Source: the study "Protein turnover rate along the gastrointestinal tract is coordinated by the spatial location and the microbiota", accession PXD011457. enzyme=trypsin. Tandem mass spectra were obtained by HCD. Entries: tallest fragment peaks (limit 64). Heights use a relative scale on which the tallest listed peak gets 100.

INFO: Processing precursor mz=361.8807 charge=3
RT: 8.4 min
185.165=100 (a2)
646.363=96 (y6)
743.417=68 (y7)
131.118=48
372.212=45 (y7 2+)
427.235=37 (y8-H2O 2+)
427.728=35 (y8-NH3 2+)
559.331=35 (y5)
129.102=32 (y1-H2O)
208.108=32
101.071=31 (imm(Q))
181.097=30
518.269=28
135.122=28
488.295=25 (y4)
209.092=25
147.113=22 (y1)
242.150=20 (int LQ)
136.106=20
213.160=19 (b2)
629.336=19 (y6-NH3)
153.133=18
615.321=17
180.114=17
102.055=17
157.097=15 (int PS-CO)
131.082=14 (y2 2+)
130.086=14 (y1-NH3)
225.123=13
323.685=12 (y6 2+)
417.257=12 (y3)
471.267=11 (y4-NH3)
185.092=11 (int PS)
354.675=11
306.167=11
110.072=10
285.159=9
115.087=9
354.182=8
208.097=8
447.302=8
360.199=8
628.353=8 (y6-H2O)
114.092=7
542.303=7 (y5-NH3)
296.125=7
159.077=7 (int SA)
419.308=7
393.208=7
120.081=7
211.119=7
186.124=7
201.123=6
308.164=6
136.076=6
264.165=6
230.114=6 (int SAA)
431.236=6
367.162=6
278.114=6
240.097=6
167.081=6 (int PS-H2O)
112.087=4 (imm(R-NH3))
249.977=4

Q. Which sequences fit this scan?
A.
#1 VLQPSAARNK - 99%